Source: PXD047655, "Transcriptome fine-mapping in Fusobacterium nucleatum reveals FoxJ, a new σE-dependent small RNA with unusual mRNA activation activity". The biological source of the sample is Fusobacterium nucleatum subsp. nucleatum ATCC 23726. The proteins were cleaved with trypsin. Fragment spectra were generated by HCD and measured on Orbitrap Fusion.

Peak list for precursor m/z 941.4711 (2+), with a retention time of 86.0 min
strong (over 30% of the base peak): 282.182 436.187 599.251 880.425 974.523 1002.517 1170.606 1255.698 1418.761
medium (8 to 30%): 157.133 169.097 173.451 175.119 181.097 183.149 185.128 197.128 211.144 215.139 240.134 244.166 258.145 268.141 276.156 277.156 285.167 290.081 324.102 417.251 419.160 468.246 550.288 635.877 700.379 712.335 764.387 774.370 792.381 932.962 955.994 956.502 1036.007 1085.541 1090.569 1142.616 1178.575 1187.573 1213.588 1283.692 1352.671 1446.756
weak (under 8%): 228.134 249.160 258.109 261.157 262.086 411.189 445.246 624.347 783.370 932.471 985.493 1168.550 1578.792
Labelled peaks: int. AL-CO 157.133; int. PA 169.097; int. PI-CO 183.149; int. AL 185.128; int. PI 211.144; int. LY-CO 249.160; y2-H2O 258.145; int. C[+57.0215]E-CO 262.086; b2-NH3 268.141; y2 276.156; int. LY 277.156; int. IPA 282.182; b2 285.167; int. C[+57.0215]E 290.081; int. YC[+57.0215] 324.102; y3-NH3 419.160; y3 436.187; int. PALY 445.246; b9^2 550.288; y4 599.251; y5 712.335; a6 764.387; b6-H2O 774.370; y6 783.370; b6 792.381; y7 880.425; precursor-H2O^2 932.471; precursor-NH3^2 932.962; a8 974.523; b8-NH3 985.493; b8 1002.517; y9 1090.569; a10 1142.616; b10 1170.606; a11 1255.698; b11 1283.692; a12 1418.761; b12 1446.756
Sequence: QRYWGTPIPALYC[+57.0215]EK (0.99)
Molecular formula: C87H128N22O23S | Theoretical neutral mass: 1880.9243 Da | Share of listed intensity explained: 77% | Bonds covered: 8 of 14 | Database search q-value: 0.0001 | From protein: Leucine--tRNA ligase (leuS, Q8RIQ3) | Taxon: Fusobacterium nucleatum | Precursor neutral mass: 1880.928 Da | Residues the ladder does not order: Q1-R2, Y3-T6, P7-I8, E14-K15